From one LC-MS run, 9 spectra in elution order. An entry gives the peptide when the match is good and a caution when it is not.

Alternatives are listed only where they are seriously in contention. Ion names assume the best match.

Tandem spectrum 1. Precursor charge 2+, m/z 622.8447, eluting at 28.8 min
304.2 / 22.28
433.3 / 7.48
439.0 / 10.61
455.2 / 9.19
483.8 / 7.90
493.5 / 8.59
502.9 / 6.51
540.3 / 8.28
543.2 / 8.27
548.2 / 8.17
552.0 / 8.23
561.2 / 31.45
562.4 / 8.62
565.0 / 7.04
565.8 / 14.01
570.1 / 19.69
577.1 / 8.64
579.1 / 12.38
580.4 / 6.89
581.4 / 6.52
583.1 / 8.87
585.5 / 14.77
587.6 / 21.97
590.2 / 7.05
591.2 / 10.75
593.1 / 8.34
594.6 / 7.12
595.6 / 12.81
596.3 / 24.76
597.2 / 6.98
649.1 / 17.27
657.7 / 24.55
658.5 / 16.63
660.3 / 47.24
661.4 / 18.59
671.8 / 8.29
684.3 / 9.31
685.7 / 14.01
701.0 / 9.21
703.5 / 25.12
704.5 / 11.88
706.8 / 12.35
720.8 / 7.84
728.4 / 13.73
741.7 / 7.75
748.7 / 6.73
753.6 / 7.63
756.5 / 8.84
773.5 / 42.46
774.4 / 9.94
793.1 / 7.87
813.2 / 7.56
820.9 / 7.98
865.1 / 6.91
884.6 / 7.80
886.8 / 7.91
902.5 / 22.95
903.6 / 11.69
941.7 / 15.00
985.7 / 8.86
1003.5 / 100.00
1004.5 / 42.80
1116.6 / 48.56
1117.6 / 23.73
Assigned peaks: 304.2 y2 | 433.3 y3 | 455.2 b4-NH3 | 561.2 y4 | 562.4 y4 isotope | 585.5 b5 | 660.3 y5 | 661.4 y5 isotope | 773.5 y6 | 774.4 y6 isotope | 884.6 y7-H2O | 902.5 y7 | 903.6 y7 isotope | 941.7 b8 | 1003.5 y8 | 1004.5 y8 isotope | 1116.6 y9 | 1117.6 y9 isotope
Top candidate: KITELVQEER
Match probability: 99%
Chemical formula: C53H93N15O19
Share of listed intensity explained: 49%
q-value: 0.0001
Organism: Gallus gallus

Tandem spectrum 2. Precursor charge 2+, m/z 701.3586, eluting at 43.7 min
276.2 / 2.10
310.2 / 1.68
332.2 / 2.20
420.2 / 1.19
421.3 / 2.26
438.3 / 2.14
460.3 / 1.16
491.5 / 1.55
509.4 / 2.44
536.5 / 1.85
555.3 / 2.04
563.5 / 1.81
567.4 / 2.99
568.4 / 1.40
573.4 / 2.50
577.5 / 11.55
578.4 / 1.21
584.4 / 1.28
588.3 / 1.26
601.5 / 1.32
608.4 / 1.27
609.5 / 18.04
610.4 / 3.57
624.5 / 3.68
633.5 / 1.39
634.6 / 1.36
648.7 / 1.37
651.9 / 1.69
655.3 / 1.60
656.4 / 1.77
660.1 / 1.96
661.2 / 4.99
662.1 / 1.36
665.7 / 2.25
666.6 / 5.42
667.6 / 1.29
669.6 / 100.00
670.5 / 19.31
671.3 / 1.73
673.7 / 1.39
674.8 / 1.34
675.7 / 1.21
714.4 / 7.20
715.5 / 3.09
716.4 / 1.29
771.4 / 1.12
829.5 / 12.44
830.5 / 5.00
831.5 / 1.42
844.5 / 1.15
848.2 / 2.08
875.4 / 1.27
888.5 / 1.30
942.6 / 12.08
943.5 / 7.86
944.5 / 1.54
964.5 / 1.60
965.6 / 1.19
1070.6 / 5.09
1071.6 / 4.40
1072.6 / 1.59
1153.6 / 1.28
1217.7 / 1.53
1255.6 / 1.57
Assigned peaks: 332.2 b3 | 421.3 y3-NH3 | 438.3 y3 | 555.3 b5-H2O | 567.4 y4 | 568.4 y4 isotope | 573.4 b5 | 609.5 y9 2+ | 714.4 y5 | 715.5 y5 isotope | 829.5 y6 | 830.5 y6 isotope | 942.6 y7 | 943.5 y7 isotope | 1070.6 y8
Top candidate: AIM[+15.9949]KLDFEQYK
Match probability: 99%
Chemical formula: C64H100N14O19S
Share of listed intensity explained: 29%
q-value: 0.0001
Organism: Gallus gallus

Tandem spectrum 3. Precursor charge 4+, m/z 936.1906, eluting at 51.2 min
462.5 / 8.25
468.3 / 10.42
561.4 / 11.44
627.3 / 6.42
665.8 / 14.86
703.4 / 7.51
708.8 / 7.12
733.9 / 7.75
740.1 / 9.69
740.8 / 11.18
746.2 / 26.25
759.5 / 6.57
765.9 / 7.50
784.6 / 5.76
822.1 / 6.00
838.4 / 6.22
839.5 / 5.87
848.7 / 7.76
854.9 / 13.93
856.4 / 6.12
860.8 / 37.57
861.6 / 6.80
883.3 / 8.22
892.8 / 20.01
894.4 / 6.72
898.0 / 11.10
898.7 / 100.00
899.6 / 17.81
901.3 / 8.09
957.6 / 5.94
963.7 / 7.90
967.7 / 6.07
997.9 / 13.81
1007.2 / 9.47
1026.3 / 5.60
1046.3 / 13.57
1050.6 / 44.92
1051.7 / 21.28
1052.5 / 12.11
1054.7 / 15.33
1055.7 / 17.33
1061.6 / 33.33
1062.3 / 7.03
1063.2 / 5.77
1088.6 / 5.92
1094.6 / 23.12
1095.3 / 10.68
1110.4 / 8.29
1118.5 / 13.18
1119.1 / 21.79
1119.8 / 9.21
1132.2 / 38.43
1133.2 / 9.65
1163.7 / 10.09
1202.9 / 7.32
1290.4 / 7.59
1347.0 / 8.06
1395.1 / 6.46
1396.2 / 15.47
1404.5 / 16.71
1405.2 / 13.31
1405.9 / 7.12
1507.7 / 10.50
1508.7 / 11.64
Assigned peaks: 462.5 y4 | 468.3 y8 2+ | 561.4 y5 | 733.9 b13 2+ | 856.4 b8 | 860.8 b24 3+ | 997.9 b18 2+ | 1050.6 y9 | 1051.7 y9 isotope | 1118.5 b20 2+ | 1132.2 b31 3+ | 1163.7 y10 | 1290.4 b24 2+ | 1347.0 b25 2+ | 1404.5 b26 2+ | 1507.7 y14 | 1508.7 y14 isotope
Top candidate: HGGYKPTDEHKTDLNADNLQGGDDLDPNYVLSSR
Match probability: 90%
Chemical formula: C158H241N47O59
Share of listed intensity explained: 32%
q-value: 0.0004
Organism: Gallus gallus

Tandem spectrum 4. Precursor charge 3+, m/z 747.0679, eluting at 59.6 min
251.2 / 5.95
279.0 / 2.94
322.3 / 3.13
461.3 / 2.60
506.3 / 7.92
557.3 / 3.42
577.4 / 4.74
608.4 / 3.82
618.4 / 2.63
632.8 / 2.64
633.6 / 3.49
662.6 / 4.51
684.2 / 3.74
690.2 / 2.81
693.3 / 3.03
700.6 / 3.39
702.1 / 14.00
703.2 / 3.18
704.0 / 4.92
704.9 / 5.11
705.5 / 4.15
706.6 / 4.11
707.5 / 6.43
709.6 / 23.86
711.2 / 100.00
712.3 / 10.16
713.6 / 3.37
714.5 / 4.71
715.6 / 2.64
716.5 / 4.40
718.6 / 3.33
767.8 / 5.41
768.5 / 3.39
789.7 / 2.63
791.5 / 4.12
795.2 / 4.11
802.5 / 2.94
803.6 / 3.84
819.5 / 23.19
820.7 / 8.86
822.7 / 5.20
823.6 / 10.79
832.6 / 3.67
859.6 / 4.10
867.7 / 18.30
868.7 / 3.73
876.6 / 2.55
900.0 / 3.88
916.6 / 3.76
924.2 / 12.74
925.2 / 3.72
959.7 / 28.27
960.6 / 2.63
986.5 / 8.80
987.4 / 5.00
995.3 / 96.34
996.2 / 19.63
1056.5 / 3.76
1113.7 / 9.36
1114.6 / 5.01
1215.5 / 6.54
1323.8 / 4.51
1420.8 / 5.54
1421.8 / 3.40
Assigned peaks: 251.2 b2 | 322.3 b3 | 461.3 y4 | 506.3 b5 | 557.3 y10 2+ | 577.4 b6 | 608.4 y5 | 662.6 y12 2+ | 702.1 y13-H2O 2+ | 705.5 b7 | 707.5 y6 | 709.6 b14 2+ | 711.2 y13 2+ | 791.5 a8 | 802.5 b8-NH3 | 819.5 b8 | 820.7 b8 isotope | 867.7 y16 2+ | 916.6 b9 | 924.2 y17 2+ | 959.7 y18 2+ | 986.5 y19-H2O 2+ or y19-NH3 2+ | 995.3 y19 2+ | 1056.5 y9 | 1113.7 y10 | 1114.6 y10 isotope | 1323.8 y12 | 1420.8 y13 | 1421.8 y13 isotope
Top candidate: IHAALAQNPPIGSFDVFKEGK
Match probability: 99%
Chemical formula: C103H159N27O29
Share of listed intensity explained: 72%
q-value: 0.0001
Organism: Gallus gallus

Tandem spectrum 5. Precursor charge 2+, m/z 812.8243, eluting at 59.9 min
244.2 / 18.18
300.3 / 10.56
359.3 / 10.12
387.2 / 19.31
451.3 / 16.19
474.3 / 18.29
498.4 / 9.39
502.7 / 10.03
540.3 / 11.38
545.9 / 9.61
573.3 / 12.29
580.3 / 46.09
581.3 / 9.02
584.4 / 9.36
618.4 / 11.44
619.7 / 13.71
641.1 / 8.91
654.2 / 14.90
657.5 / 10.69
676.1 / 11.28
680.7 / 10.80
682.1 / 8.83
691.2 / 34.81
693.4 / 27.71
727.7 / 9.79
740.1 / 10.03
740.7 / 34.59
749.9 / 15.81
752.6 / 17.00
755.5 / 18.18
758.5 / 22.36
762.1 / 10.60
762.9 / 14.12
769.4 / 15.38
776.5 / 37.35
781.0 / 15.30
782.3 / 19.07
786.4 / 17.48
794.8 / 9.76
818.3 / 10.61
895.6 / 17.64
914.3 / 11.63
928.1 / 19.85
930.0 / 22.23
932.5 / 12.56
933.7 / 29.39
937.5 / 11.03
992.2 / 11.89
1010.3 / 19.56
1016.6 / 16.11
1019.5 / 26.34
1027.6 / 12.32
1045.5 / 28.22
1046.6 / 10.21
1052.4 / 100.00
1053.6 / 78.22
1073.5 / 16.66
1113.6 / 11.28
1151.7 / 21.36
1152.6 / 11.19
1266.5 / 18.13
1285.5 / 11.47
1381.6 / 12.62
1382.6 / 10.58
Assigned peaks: 244.2 b2 | 359.3 b3 | 451.3 y3 | 474.3 b4 | 573.3 b5 | 580.3 y4 | 581.3 y4 isotope | 691.2 y11 2+ | 693.4 y5 | 914.3 b8-H2O | 937.5 y7 | 1045.5 b9 | 1046.6 b9 isotope | 1052.4 y8 | 1151.7 y9 | 1152.6 y9 isotope | 1266.5 y10 | 1285.5 b11-H2O | 1381.6 y11 | 1382.6 y11 isotope
Top candidate: GWDDVDDEIEEM[+15.9949]R
Match probability: 99%
Chemical formula: C66H97N17O29S
Share of listed intensity explained: 37%
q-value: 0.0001
Organism: Gallus gallus

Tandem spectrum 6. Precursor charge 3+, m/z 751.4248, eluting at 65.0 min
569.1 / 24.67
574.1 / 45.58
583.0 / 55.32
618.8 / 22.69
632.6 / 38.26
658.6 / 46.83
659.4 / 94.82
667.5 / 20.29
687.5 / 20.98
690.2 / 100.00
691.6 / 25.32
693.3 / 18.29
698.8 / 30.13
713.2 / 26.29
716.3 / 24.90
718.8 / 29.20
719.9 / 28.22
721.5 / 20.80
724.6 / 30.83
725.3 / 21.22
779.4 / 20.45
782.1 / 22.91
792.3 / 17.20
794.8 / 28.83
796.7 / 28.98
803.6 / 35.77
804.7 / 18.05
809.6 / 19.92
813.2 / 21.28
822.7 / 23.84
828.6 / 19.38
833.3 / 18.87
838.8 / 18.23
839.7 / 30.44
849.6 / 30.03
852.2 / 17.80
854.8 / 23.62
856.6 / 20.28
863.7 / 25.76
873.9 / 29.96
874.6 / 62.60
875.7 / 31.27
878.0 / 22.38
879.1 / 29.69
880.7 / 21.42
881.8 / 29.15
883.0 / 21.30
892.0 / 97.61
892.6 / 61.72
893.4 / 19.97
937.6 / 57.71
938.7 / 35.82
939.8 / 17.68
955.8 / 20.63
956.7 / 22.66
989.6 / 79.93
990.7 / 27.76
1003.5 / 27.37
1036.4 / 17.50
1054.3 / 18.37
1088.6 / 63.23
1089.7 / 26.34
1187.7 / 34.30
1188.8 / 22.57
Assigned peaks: 583.0 b11 2+ | 632.6 b12 2+ | 658.6 y12 2+ | 690.2 b13 2+ | 782.1 b15 2+ | 803.6 y7 | 804.7 y7 isotope | 856.6 y8-H2O | 874.6 y8 | 875.7 y8 isotope | 892.0 y16 2+ | 937.6 b9 | 938.7 b9 isotope | 989.6 y9 | 990.7 y9 isotope | 1088.6 y10 | 1089.7 y10 isotope | 1187.7 y11 | 1188.8 y11 isotope
Top candidate: VGNAKPEIQKVVDALNSIQTK
Match probability: 99%
Chemical formula: C98H170N28O32
Share of listed intensity explained: 42%
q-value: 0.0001
Organism: Gallus gallus

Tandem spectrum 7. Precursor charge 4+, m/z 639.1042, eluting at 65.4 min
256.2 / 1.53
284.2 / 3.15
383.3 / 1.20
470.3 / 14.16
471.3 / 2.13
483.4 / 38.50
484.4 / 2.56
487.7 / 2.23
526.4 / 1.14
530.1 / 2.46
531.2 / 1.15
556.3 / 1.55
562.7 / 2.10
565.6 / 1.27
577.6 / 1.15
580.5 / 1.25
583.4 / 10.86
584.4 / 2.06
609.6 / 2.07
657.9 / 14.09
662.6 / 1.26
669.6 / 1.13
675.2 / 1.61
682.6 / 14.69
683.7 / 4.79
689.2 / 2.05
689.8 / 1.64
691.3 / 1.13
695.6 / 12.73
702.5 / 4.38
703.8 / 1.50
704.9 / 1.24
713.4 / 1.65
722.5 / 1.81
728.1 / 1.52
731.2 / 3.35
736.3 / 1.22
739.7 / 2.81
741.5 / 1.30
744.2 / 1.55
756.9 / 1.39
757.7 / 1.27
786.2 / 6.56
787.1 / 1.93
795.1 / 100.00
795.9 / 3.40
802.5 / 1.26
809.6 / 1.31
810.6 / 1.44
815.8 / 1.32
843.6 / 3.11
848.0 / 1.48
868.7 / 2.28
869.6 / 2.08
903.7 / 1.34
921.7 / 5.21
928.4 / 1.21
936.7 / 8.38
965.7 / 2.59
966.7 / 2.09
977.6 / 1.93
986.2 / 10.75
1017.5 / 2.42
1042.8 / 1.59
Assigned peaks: 470.3 y4 | 471.3 y4 isotope | 483.4 y8 2+ | 583.4 y5 | 584.4 y5 isotope | 657.9 b18 3+ | 682.6 y6 | 683.7 y6 isotope | 695.6 b19 3+ | 702.5 b13 2+ | 731.2 b14 2+ | 795.1 b15 2+ | 843.6 b16 2+ | 868.7 y7 | 936.7 b17 2+ | 965.7 y8 | 986.2 b18 2+
Top candidate: KVNLGVGAYRTDEGQPWVLPVVR
Match probability: 99%
Chemical formula: C116H185N33O32
Share of listed intensity explained: 74%
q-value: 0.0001
Organism: Gallus gallus

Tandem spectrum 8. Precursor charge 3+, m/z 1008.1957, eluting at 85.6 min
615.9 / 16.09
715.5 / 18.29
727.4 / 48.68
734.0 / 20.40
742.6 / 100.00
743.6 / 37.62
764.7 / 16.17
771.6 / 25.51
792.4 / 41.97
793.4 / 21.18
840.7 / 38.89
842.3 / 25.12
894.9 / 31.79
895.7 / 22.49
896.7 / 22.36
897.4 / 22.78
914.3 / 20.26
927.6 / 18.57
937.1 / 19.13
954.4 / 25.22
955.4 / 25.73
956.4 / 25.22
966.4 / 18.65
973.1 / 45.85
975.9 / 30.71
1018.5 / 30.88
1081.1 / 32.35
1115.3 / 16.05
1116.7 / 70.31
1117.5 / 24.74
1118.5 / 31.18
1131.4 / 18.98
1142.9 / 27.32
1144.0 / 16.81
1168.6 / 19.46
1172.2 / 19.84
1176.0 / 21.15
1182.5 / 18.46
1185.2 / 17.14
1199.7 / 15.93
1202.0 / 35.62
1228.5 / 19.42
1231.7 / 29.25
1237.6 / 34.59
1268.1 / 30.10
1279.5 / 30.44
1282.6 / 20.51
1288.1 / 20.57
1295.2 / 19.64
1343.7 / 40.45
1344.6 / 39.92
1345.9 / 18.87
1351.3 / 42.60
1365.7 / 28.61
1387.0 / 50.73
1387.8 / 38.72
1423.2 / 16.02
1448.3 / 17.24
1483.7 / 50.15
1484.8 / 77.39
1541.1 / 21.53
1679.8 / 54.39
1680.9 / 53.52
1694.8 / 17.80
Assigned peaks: 955.4 a9 | 966.4 b9-NH3 | 1172.2 y24 2+ | 1182.5 b11 | 1365.7 b27-H2O 2+ | 1448.3 y29 2+
Top candidate: QSLLHTSESQAVGNC[+57.0215]PLVSVGIVGRTGAGK
Match probability: 60%
Next best: HIADLAGNPEVILPVPAFNVINGGSHAGNK picked at isotope +1 [15%]; other [25%]
Different peptides fit this precursor.

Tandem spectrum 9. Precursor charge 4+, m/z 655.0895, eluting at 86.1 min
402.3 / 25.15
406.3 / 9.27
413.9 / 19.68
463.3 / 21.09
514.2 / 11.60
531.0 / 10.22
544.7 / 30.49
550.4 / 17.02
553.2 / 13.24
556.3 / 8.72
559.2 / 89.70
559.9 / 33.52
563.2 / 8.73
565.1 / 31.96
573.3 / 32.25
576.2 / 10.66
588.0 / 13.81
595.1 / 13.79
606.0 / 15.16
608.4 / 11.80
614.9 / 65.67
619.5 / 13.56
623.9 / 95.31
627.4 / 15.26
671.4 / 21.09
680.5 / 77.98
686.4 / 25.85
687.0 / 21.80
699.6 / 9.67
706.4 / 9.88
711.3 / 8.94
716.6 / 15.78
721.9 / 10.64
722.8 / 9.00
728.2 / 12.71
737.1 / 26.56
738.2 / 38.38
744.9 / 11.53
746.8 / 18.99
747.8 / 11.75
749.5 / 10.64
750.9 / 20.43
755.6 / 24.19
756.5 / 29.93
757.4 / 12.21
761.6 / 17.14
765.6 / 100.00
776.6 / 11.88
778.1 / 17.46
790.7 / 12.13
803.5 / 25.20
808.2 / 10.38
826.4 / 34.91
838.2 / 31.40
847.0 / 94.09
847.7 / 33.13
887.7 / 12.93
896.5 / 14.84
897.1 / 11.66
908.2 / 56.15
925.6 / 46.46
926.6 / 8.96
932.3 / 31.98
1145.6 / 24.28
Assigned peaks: 406.3 y4 | 514.2 b5 | 531.0 y10 2+ | 565.1 y16 3+ | 619.5 y6 | 623.9 y12 2+ | 627.4 b6 | 680.5 y13 2+ | 686.4 b13 2+ | 706.4 y7 | 737.1 y14 2+ | 750.9 b14 2+ | 755.6 b7 | 765.6 y15 2+ | 803.5 y8 | 826.4 b8 | 847.0 y16 2+ | 896.5 y17 2+ | 908.2 b17 2+ | 925.6 b9 | 926.6 b9 isotope | 932.3 y18 2+ or y9 | 1145.6 b11
Top candidate: SPEEALQAVYGLIEGKEPSNVGTTK
Match probability: 99%
Chemical formula: C114H185N29O41
Share of listed intensity explained: 49%
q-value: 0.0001
Organism: Gallus gallus

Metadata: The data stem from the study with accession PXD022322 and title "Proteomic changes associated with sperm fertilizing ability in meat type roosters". The material is from Gallus gallus. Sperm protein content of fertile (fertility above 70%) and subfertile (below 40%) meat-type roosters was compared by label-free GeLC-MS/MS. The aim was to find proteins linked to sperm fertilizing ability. Cleaved with trypsin. The measurements were made on LTQ Orbitrap Velos. MS2 resolution: low (0.5 m/z tolerance).